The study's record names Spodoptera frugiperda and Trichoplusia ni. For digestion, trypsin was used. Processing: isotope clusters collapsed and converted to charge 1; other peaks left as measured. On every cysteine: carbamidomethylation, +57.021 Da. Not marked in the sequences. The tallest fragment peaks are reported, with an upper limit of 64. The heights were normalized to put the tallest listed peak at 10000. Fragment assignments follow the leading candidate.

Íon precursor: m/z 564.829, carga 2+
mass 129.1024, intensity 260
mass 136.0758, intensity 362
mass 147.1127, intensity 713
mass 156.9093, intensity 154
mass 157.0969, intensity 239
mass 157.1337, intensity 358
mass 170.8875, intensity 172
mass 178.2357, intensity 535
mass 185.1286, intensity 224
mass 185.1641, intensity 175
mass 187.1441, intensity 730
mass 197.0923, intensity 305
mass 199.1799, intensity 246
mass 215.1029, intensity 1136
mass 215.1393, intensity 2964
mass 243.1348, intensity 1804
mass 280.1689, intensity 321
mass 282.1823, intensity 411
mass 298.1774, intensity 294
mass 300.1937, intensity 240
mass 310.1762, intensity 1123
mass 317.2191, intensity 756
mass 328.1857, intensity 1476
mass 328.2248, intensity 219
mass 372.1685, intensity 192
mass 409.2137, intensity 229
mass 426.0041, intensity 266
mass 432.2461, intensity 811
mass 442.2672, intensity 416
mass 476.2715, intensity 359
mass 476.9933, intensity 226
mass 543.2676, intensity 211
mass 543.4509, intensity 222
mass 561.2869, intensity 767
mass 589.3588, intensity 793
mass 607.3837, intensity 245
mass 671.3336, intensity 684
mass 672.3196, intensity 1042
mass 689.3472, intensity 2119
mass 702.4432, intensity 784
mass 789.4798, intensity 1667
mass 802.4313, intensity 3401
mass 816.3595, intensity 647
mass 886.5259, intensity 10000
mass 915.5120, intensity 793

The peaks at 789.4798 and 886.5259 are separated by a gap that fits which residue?
Delta = 97.0461; match: proline (P) (residue mass 97.0528).

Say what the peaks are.
129.10 y1-H2O, 147.11 y1, 215.14 a2, 243.13 b2, 280.17 int(PSI-H2O), 298.18 int(PSI), 328.22 int(ILT), 409.21 b4-H2O, 476.27 y4, 589.36 y5, 702.44 y6, 789.48 y7, 886.53 y8

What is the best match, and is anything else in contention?
IEPSILTIDK
How sure: 99%

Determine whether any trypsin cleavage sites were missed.
Count: 0.

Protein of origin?
Heparin sulfate O-sulfotransferase (LOC113501195, A0A7E5WCD2, Trichoplusia ni), residues 283 to 292.

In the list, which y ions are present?
y1, y4, y5, y6, y7 and y8.